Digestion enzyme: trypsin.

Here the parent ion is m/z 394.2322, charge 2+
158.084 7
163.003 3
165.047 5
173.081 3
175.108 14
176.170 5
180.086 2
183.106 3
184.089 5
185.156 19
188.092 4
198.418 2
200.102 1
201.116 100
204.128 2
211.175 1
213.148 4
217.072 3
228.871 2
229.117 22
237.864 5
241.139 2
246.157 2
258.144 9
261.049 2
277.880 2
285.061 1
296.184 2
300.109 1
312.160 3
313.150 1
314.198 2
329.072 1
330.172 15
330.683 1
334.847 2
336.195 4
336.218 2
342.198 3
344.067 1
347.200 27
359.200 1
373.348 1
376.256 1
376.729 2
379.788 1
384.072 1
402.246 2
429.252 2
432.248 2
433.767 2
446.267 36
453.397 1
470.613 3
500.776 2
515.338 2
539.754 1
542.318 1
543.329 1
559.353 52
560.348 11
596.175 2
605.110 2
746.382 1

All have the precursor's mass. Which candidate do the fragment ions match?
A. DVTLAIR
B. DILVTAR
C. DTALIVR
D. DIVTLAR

Best fit: B
Counting the matched b and y ions gives 0 for A, 7 for B, 0 for C and 4 for D.

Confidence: 0.85
Peak identities:
mz,ion
559.353,y5
446.267,y4
347.200,y3
229.117,b2
330.172,y3-NH3
342.198,b3
246.157,y2
429.252,y4-NH3
542.318,b5